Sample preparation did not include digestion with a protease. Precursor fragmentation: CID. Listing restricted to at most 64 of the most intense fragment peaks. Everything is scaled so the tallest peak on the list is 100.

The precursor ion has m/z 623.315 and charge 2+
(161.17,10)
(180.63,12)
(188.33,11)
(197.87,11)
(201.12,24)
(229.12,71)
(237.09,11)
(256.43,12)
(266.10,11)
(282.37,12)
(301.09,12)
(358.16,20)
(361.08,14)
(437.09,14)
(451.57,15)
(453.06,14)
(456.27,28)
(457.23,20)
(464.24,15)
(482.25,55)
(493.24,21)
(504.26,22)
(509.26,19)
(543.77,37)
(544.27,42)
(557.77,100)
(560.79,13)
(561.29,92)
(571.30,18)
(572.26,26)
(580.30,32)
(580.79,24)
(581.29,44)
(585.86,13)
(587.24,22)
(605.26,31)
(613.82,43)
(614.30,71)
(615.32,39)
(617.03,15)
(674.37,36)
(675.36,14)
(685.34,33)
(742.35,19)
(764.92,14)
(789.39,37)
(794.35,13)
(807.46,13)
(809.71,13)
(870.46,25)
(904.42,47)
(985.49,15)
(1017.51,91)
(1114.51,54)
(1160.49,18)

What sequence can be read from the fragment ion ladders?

Converting the precursor at m/z 623.315 (2+) to neutral mass gives 1244.615 Da.

y ladder from the C-terminus, baseline water + proton = 19.018:
y 504.26: +485.24 = a stretch of undetermined residues
y 561.29: +57.03 = G
y 674.37: +113.08 = L/I
y 789.39: +115.02 = D
y 904.42: +115.03 = D
y 1017.51: +113.09 = L/I
Mass difference, last y ion to MH+: 228.11 = a gap that fits D + L/I, or E + V, or M + P (order open)

b series, N-terminal residue first, counted from a proton (1.007):
b2 229.12: +228.11 = a gap that fits D + L/I, or E + V, or M + P (order open)
b4 457.23: +228.11 = a gap that fits D + L/I, or E + V, or M + P (order open)
b5 572.26: +115.03 = D
b6 685.34: +113.08 = L/I
b7 742.35: +57.01 = G
b8 870.46: +128.11 = K
b9 985.49: +115.03 = D
b10 1114.51: +129.02 = E
Subtracting water and the last b ion from MH+: 113.10 = L/I

Partial sequence: [228.11]LDDLGKDEL. Leu and Ile weigh the same, so both are written L.

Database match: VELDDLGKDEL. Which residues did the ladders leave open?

The gap of 228.11 is VE, calculated 228.111.
The peptide's calculated mass is 1244.614 Da.

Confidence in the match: 99%
What each peak is: 504.26: y4, 561.29: y5, 674.37: y6, 789.39: y7, 904.42: y8, 1017.51: y9, 509.26: y9(2+), 229.12: b2, 457.23: b4, 572.26: b5, 685.34: b6, 742.35: b7, 870.46: b8, 985.49: b9, 493.24: b9(2+), 1114.51: b10, 557.77: b10(2+), 358.16: y3-H2O, 544.27: y5-NH3, 201.12: a2, 614.30: p-H2O(2+)